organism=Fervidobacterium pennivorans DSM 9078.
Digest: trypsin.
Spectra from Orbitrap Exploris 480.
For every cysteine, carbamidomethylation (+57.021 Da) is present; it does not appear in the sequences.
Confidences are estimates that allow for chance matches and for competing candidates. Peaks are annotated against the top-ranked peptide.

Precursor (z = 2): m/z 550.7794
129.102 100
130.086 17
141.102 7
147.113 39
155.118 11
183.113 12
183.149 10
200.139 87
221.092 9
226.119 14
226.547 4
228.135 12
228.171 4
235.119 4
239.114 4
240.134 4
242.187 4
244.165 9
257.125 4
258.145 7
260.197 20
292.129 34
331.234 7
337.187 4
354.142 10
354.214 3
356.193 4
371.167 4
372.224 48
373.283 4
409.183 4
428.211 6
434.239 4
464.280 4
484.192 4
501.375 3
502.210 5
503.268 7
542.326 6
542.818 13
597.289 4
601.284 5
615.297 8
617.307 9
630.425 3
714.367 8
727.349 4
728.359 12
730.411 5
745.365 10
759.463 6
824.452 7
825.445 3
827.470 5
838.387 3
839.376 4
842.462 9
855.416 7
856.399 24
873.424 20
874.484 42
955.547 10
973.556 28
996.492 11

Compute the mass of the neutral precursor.
Evaluating 2 × (m/z − 1.00728) gives 1099.544 Da.

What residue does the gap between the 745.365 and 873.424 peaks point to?
It works out to 128.059, which fits glutamine (Q) (residue mass 128.059).

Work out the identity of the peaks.
147.113: y1 +K
372.224: y3 +PQ
503.268: y4 +M
617.307: y5 +N
745.365: y6 +Q
873.424: y7 +Q
228.135: b2 +NI
356.193: b3 +Q
129.102: y1-18
130.086: y1-17
258.145: y2-17
354.214: y3-18
856.399: y7-17
200.139: a2
371.167: int QQN
502.210: int QQNM

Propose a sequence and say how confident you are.
NIQQNMPQK 0.99

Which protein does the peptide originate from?
LysM domain-containing protein (Ferpe_2043, H9UEZ7), residues 180 to 188.

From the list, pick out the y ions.
y1, y3, y4, y5, y6 and y7.